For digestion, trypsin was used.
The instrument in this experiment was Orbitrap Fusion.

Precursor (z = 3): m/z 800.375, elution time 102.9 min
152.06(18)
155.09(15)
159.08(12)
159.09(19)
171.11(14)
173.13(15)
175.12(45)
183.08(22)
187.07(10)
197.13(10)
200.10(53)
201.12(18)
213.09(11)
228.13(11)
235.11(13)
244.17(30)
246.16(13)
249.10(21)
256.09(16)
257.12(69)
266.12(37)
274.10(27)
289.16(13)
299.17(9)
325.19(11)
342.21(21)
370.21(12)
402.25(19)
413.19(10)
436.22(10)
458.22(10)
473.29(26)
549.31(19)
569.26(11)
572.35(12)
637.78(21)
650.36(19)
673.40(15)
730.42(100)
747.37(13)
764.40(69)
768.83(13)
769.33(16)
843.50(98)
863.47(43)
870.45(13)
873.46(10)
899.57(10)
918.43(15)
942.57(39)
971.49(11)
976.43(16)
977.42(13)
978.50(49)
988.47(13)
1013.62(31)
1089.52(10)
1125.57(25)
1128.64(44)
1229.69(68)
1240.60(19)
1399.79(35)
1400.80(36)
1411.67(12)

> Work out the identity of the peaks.
y1 (175.12); b2-17 (249.10); b2 (266.12); y3 (402.25); b3 (413.19); y4 (549.31); b12^2 (637.78); y5 (650.36); y6-17 (747.37); y6 (764.40); b14^2 (768.83); b14^2 13C (769.33); y7 (863.47); y8 (978.50); b9 (988.47); y9 (1125.57); y10 (1240.60); y12 (1411.67)

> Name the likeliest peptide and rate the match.
1. HQFKDFGGAGNDFDVNTFNLR (confidence 0.99)